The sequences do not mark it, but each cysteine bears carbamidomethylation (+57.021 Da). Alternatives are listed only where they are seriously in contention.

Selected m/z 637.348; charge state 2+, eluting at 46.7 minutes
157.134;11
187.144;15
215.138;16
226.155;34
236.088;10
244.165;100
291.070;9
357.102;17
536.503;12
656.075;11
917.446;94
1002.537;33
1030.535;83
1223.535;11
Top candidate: LYRPSNGELPK
Match probability: 0.60
Also possible: none
Peaks accounted for:
244.17,y2+ +PK
917.45,b8+
1030.54,b9+ +L
226.16,y2-H2O+
1002.54,a9+

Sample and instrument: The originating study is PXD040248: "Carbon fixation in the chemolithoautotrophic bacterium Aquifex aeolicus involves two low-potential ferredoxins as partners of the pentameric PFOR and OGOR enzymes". Organism of origin: Aquifex aeolicus. Recorded for this sample: strain: VF5; material: cells; medium: SME mineral medium with H2/CO2 and thiosulfate; time: late exponential phase; extract: soluble fraction. Digestion was done with trypsin. Fragment spectra were generated by HCD and measured on Q Exactive.